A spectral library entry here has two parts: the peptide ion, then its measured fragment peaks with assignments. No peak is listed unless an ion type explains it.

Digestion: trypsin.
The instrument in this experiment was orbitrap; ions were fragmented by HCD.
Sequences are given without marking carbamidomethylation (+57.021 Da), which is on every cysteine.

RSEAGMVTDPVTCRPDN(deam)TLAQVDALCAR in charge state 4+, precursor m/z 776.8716
101.071 [23] immonium Q | 104.053 [7] immonium M | 175.118 [8] y1 | 200.103 [21] internal-AQ | 406.187 [10] y3 |
416.702 [7] b8^2+ | 501.243 [20] b5 | 519.268 [27] y4 | 590.308 [54] y5 | 632.280 [39] b6 |
705.332 [100] y6 | 731.343 [24] b7 | 804.402 [39] y7 | 915.422 [11] y8-NH3 | 932.445 [9] y8 |
944.408 [23] b17^2+ | 947.421 [76] b9 | 981.448 [8] y17^2+ | 985.926 [12] b18-H2O^2+ | 994.943 [58] b18^2+ |
1051.467 [27] b19^2+ | 1079.521 [9] y19^2+ | 1086.990 [27] b20^2+ | 1151.016 [22] b21^2+
Match confidence: highly likely

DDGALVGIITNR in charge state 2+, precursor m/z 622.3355
171.113 [1] internal-GI | 173.056 [4] internal-DG | 175.119 [12] y1 | 185.129 [2] internal-AL | 185.165 [5] internal-LV-CO |
203.066 [4] a2 | 213.160 [2] internal-LV | 227.176 [2] internal-II | 231.061 [25] b2 | 242.150 [8] internal-GAL |
244.092 [13] internal-DGA | 270.072 [5] b3-H2O | 270.181 [3] internal-LVG | 272.134 [5] y2-NH3 | 284.198 [2] internal-ALV |
288.082 [67] b3 | 289.161 [4] y2 | 331.123 [11] a4 | 341.108 [11] b4-H2O | 341.219 [2] internal-GALV |
357.178 [3] internal-DGAL | 359.119 [55] b4 | 373.181 [6] y3-NH3 | 390.209 [12] y3 | 444.208 [6] a5 |
454.192 [5] b5-H2O | 472.204 [12] b5 | 503.294 [18] y4 | 616.374 [10] y5 | 656.371 [4] y6-NH3 |
673.398 [100] y6 | 772.467 [62] y7 | 885.549 [26] y8 | 956.583 [2] y9
Match confidence: almost certain

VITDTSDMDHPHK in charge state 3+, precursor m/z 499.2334
129.102 [95] y1-H2O | 130.087 [16] y1-NH3 | 147.113 [38] y1 | 185.165 [100] a2 | 213.160 [24] b2 |
284.174 [12] y2 | 381.225 [31] y3 | 534.237 [14] y9^2+ | 642.270 [27] y11^2+ | 764.355 [16] y6 |
966.406 [19] y8 | 1067.458 [16] y9
Match confidence: almost certain